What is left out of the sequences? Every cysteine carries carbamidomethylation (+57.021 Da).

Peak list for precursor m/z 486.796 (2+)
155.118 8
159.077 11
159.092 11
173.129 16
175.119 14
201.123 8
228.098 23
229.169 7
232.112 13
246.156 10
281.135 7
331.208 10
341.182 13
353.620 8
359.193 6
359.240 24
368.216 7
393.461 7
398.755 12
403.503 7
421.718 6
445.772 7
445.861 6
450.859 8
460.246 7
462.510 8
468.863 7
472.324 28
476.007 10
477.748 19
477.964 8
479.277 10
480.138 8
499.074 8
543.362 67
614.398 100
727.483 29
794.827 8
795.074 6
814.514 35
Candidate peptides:
  ASSLAALLAR: 99%
Theoretical neutral mass: 971.5764 Da
Share of listed intensity explained: 65%
Bond coverage: 8 of 9
Protein: Uncharacterized protein (TGME49_242435, S8F6S2)
Protein positions: 533-542
Observed mass: 971.577 Da
Stretches of unproven order: A1-S2
Peak identities:
155.118 8 none
159.077 11 b2
159.092 11 none
173.129 16 internal-SL-CO
175.119 14 y1
201.123 8 internal-SL
228.098 23 b3-H2O
229.169 7 none
232.112 13 none
246.156 10 y2
281.135 7 none
331.208 10 none
341.182 13 b4-H2O
353.620 8 none
359.193 6 b4
359.240 24 y3
368.216 7 none
393.461 7 none
398.755 12 y8-H2O²⁺
403.503 7 none
421.718 6 none
445.772 7 none
445.861 6 none
450.859 8 none
460.246 7 none
462.510 8 none
468.863 7 none
472.324 28 y4
476.007 10 none
477.748 19 none
477.964 8 none
479.277 10 none
480.138 8 none
499.074 8 none
543.362 67 y5
614.398 100 y6
727.483 29 y7
794.827 8 none
795.074 6 none
814.514 35 y8

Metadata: The sample comes from Toxoplasma gondii ME49. Experimental condition: extract: streptavidin enrichment of biotinylated proteins, in-gel tryptic digest. Digest: trypsin.